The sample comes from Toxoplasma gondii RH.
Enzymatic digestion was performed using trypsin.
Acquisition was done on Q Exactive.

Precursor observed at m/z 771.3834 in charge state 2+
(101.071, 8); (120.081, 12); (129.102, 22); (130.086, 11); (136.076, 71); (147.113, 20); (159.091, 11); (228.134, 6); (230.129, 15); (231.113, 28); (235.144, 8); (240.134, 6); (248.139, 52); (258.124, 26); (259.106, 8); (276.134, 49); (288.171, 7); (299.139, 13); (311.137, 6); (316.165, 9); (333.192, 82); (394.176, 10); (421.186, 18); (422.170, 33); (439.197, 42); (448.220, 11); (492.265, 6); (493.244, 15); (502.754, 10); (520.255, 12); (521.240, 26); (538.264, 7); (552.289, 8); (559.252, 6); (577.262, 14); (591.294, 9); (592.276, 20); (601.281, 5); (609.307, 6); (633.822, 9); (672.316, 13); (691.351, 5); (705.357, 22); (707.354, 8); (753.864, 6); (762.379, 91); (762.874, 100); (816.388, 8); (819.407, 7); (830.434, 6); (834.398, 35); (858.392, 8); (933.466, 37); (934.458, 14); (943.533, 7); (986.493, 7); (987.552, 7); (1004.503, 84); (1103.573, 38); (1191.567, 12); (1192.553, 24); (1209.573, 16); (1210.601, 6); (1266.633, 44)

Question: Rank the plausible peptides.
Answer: QFYVAVEKEDWK 0.99

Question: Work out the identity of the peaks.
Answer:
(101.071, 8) a1; (120.081, 12) Imm-F; (129.102, 22) y1-H2O; (130.086, 11) y1-NH3; (136.076, 71) Imm-Y; (147.113, 20) y1; (159.091, 11) Imm-W; (228.134, 6) unassigned; (230.129, 15) unassigned; (231.113, 28) unassigned; (235.144, 8) unassigned; (240.134, 6) unassigned; (248.139, 52) a2; (258.124, 26) b2-H2O; (259.106, 8) b2-NH3; (276.134, 49) b2; (288.171, 7) unassigned; (299.139, 13) unassigned; (311.137, 6) int(FY); (316.165, 9) y2-NH3; (333.192, 82) y2; (394.176, 10) unassigned; (421.186, 18) b3-H2O; (422.170, 33) b3-NH3; (439.197, 42) b3; (448.220, 11) y3; (492.265, 6) unassigned; (493.244, 15) unassigned; (502.754, 10) y8^2+; (520.255, 12) b4-H2O; (521.240, 26) b4-NH3; (538.264, 7) b4; (552.289, 8) y9^2+; (559.252, 6) y4-H2O; (577.262, 14) y4; (591.294, 9) b5-H2O; (592.276, 20) b5-NH3; (601.281, 5) unassigned; (609.307, 6) b5; (633.822, 9) y10^2+; (672.316, 13) unassigned; (691.351, 5) b6-NH3; (705.357, 22) y5; (707.354, 8) y11^2+; (753.864, 6) unassigned; (762.379, 91) precursor-H2O^2+; (762.874, 100) precursor-NH3^2+; (816.388, 8) y6-H2O; (819.407, 7) b7-H2O; (830.434, 6) unassigned; (834.398, 35) y6; (858.392, 8) unassigned; (933.466, 37) y7; (934.458, 14) unassigned; (943.533, 7) unassigned; (986.493, 7) y8-H2O; (987.552, 7) unassigned; (1004.503, 84) y8; (1103.573, 38) y9; (1191.567, 12) b10-H2O; (1192.553, 24) b10-NH3; (1209.573, 16) b10; (1210.601, 6) unassigned; (1266.633, 44) y10

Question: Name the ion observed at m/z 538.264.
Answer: m/z 538.264, ion b4, the first 4 residues (QFYV), charge 1+.

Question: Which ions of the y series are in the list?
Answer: y1, y2, y3, y4, y5, y6, y7, y8, y9, y10 and y11.

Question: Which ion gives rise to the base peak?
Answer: For m/z 762.874, the assignment is precursor-NH3^2+: the whole peptide after loss of ammonia.

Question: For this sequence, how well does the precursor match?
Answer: The error is -2.6 ppm, given a calculated m/z of 771.3854.